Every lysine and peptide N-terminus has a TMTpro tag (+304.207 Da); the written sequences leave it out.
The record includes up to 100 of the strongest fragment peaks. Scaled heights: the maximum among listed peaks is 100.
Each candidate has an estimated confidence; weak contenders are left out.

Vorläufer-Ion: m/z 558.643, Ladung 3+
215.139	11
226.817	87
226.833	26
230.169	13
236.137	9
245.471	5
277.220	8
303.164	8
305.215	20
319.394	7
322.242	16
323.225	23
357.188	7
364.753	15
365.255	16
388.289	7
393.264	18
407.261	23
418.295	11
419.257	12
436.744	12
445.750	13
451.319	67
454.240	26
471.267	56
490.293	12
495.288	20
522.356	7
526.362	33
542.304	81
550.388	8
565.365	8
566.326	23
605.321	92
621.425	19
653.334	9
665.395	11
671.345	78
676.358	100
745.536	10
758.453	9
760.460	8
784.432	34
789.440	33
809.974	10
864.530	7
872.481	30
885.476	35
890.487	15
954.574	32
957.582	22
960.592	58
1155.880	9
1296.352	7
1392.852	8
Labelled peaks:
m/z 471.267: y4+
m/z 236.137: y4++
m/z 542.304: y5+
m/z 671.345: y6+
m/z 784.432: y7+
m/z 885.476: y8+
m/z 419.257: b1+
m/z 490.293: b2+
m/z 605.321: b3+
m/z 676.358: b4+
m/z 789.440: b5+
m/z 890.487: b6+
m/z 357.188: y3-NH3+
m/z 454.240: y4-NH3+
m/z 872.481: b6-H2O+
m/z 215.139: int(LT)
m/z 305.215: cleaved tag
Peptide matches:
* NADALTLQ[+0.9840]APAQR - near certain, 99%
PTMs: deamidation on Q8; Formula: C65[13C]7H121N19[15N]2O24; Calculated mass: 1672.9069 Da; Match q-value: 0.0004

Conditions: Digestion enzyme: trypsin. Source instrument: Orbitrap Fusion Lumos.